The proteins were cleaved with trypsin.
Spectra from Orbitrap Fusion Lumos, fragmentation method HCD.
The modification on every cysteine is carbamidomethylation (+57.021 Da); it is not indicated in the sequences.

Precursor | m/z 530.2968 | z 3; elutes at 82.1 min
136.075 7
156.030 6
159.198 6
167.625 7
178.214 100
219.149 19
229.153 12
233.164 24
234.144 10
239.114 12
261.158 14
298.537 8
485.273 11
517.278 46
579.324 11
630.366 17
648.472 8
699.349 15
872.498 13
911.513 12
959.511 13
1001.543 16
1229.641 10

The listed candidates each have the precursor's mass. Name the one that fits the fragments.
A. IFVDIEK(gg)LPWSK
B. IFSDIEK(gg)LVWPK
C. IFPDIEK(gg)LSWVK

Result: A, IFVDIEK(gg)LPWSK. b and y ions matched to peaks: 8 for A, 1 for B and 2 for C.

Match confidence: almost certain
Labelled peaks:
- 233.164: a2
- 234.144: y2
- 261.158: b2
- 485.273: internal-IEK(gg)
- 517.278: y4
- 630.366: y5
- 872.498: y6
- 959.511: b7
- 1001.543: y7
- 1229.641: y9